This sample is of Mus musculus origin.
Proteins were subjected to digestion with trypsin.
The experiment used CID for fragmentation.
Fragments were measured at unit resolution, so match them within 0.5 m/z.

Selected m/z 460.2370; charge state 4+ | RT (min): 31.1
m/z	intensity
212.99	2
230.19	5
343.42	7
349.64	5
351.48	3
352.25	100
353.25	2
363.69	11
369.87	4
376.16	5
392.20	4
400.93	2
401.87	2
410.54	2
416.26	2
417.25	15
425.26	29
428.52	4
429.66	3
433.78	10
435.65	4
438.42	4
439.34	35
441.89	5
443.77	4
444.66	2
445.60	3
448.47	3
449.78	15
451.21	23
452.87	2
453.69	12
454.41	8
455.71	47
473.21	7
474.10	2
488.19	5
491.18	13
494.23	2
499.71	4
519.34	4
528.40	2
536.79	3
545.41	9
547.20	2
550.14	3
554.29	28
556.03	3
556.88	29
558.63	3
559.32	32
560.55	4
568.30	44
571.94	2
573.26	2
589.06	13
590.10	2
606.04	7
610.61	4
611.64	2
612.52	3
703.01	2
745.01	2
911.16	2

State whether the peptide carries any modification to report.
Yes. Mods: a TMT 6/10/11-plex tag on the N-terminus and a TMT 6/10/11-plex tag on K12.

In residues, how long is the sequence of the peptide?
Its length is 12 residues.

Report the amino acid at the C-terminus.
Lysine (K).

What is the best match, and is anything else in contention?
[+229.1629]-LMDHGQSHPDDK[+229.1629]
Probability: 0.99
Other possibilities: none

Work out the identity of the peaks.
376.16 is y_1 +K[+229.1629], 491.18 is y_2 +D, 352.25 is y_4++ +PD, 556.88 is y_8++, 417.25 is y_9+++ +H, 363.69 is b_4++, 568.30 is b_8++, 473.21 is y_2-H2O, 559.32 is b_8-H2O++, 589.06 is b_3 or y_3-NH3

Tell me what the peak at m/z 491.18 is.
The signal at m/z 491.18 corresponds to y_2, namely the last 2 residues (DK), charge 1+.

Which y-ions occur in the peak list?
y1, y2, y4, y8 and y9.

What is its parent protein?
MICOS complex subunit Mic27 (Apool, Q78IK4), residues 247 to 258.

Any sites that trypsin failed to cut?
Missed sites: 0.